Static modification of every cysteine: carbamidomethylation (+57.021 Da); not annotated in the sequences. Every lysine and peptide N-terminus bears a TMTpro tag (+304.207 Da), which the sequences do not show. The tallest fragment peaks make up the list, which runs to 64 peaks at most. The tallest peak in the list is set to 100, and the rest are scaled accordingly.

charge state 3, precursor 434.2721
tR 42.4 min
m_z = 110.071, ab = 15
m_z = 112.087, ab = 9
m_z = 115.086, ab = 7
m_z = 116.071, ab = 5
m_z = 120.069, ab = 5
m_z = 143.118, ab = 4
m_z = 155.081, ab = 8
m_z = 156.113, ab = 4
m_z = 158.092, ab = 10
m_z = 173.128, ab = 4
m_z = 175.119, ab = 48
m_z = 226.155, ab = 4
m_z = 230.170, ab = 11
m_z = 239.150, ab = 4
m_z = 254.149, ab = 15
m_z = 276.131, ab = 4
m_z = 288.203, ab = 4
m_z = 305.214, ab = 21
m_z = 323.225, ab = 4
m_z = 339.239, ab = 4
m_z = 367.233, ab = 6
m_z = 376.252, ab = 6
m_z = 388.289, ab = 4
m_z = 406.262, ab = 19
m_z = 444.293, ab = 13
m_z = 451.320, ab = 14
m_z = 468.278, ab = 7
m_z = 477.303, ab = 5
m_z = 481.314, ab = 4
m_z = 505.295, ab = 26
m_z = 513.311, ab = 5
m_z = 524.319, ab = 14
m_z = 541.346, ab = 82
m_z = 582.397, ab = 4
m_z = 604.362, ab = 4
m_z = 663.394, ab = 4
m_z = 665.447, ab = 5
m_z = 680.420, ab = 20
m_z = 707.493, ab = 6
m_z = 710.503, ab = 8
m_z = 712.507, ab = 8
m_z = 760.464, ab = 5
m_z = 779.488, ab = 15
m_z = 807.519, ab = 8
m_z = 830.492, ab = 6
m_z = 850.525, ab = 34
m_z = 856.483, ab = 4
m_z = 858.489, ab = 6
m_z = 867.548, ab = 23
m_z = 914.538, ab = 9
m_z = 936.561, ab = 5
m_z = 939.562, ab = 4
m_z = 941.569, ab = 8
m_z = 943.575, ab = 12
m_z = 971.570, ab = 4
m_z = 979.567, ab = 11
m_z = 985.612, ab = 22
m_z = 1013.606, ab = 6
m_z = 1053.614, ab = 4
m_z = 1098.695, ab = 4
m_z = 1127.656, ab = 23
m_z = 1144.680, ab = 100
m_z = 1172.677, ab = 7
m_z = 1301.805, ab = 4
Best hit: EAVRPGVLR, probability 99%
Modifications: only the fixed ones; Matched intensity: 54%; Backbone bonds with an ion: 8 of 8; Source protein: 2-aminoethanethiol dioxygenase (Ado, Q6PDY2); Organism: Mus musculus; Measured neutral mass: 1299.794 Da; Order taken from the database: none
Ion assignments:
m_z = 110.071, ab = 15, ion = unassigned
m_z = 112.087, ab = 9, ion = immonium R-NH3
m_z = 115.086, ab = 7, ion = unassigned
m_z = 116.071, ab = 5, ion = unassigned
m_z = 120.069, ab = 5, ion = unassigned
m_z = 143.118, ab = 4, ion = unassigned
m_z = 155.081, ab = 8, ion = int PG
m_z = 156.113, ab = 4, ion = unassigned
m_z = 158.092, ab = 10, ion = y1-NH3
m_z = 173.128, ab = 4, ion = unassigned
m_z = 175.119, ab = 48, ion = y1
m_z = 226.155, ab = 4, ion = unassigned
m_z = 230.170, ab = 11, ion = unassigned
m_z = 239.150, ab = 4, ion = unassigned
m_z = 254.149, ab = 15, ion = int PGV
m_z = 276.131, ab = 4, ion = unassigned
m_z = 288.203, ab = 4, ion = y2
m_z = 305.214, ab = 21, ion = cleaved tag
m_z = 323.225, ab = 4, ion = unassigned
m_z = 339.239, ab = 4, ion = unassigned
m_z = 367.233, ab = 6, ion = int PGVL
m_z = 376.252, ab = 6, ion = unassigned
m_z = 388.289, ab = 4, ion = unassigned
m_z = 406.262, ab = 19, ion = a1
m_z = 444.293, ab = 13, ion = y4
m_z = 451.320, ab = 14, ion = unassigned
m_z = 468.278, ab = 7, ion = unassigned
m_z = 477.303, ab = 5, ion = a2
m_z = 481.314, ab = 4, ion = unassigned
m_z = 505.295, ab = 26, ion = b2
m_z = 513.311, ab = 5, ion = unassigned
m_z = 524.319, ab = 14, ion = y5-NH3
m_z = 541.346, ab = 82, ion = y5
m_z = 582.397, ab = 4, ion = unassigned
m_z = 604.362, ab = 4, ion = b3
m_z = 663.394, ab = 4, ion = unassigned
m_z = 665.447, ab = 5, ion = unassigned
m_z = 680.420, ab = 20, ion = y6-NH3
m_z = 707.493, ab = 6, ion = unassigned
m_z = 710.503, ab = 8, ion = unassigned
m_z = 712.507, ab = 8, ion = unassigned
m_z = 760.464, ab = 5, ion = b4
m_z = 779.488, ab = 15, ion = y7-NH3
m_z = 807.519, ab = 8, ion = unassigned
m_z = 830.492, ab = 6, ion = unassigned
m_z = 850.525, ab = 34, ion = y8-NH3
m_z = 856.483, ab = 4, ion = unassigned
m_z = 858.489, ab = 6, ion = unassigned
m_z = 867.548, ab = 23, ion = y8
m_z = 914.538, ab = 9, ion = b6
m_z = 936.561, ab = 5, ion = unassigned
m_z = 939.562, ab = 4, ion = unassigned
m_z = 941.569, ab = 8, ion = unassigned
m_z = 943.575, ab = 12, ion = unassigned
m_z = 971.570, ab = 4, ion = unassigned
m_z = 979.567, ab = 11, ion = unassigned
m_z = 985.612, ab = 22, ion = a7
m_z = 1013.606, ab = 6, ion = b7
m_z = 1053.614, ab = 4, ion = unassigned
m_z = 1098.695, ab = 4, ion = unassigned
m_z = 1127.656, ab = 23, ion = unassigned
m_z = 1144.680, ab = 100, ion = unassigned
m_z = 1172.677, ab = 7, ion = unassigned
m_z = 1301.805, ab = 4, ion = unassigned

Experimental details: Sample organism: Mus musculus. The sample: material: chondrocytes; extract: total protein (unenriched); fraction: 01. The digest was prepared with trypsin. These spectra were measured on Orbitrap Fusion Lumos.